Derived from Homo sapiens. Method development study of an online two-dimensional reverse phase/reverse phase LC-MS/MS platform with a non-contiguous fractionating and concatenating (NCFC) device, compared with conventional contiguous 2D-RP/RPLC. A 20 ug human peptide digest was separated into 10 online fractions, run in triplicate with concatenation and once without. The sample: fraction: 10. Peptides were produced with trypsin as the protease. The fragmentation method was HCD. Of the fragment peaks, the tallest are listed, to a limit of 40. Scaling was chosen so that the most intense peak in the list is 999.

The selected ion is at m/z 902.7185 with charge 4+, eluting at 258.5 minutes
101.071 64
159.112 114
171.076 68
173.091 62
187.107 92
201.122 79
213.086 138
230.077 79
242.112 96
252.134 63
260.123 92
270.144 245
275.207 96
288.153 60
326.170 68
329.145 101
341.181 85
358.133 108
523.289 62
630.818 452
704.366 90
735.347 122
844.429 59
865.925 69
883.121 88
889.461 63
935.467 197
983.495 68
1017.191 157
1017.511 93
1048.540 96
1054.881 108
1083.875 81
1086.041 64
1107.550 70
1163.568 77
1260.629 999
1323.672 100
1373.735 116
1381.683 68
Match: VSTASLTSVDPAGHIIDLVNDQLPDISISEEDKK isolated at M+1
Probability correct: 0.90
Modified residues: none
Formula: C155H256N40O58
Intensity explained: 79%
Source protein: Inositol 1,4,5-triphosphate receptor associated 1 (IRAG1, Q9Y6F6)
Neutral mass: 3606.845 Da (M+1 peak)
Assignments:
101.071 64 imm(Q)
159.112 114 a(2)
171.076 68 n/a
173.091 62 int(TA)
187.107 92 b(2)
201.122 79 int(SL)
213.086 138 int(DP)
230.077 79 int(ND)
242.112 96 int(STA-18)
252.134 63 n/a
260.123 92 int(STA)
270.144 245 b(3)-18
275.207 96 y(2)
288.153 60 b(3)
326.170 68 int(LPD)
329.145 101 int(VND)
341.181 85 b(4)-18
358.133 108 int(NDQ)
523.289 62 n/a
630.818 452 y(11)(2+)
704.366 90 n/a
735.347 122 y(6)
844.429 59 n/a
865.925 69 y(15)(2+)
883.121 88 n/a
889.461 63 b(18)(2+)
935.467 197 y(8)
983.495 68 n/a
1017.191 157 n/a
1017.511 93 n/a
1048.540 96 y(9)
1054.881 108 n/a
1083.875 81 n/a
1086.041 64 y(19)(2+)
1107.550 70 n/a
1163.568 77 y(10)
1260.629 999 y(11)
1323.672 100 b(14)
1373.735 116 y(12)
1381.683 68 n/a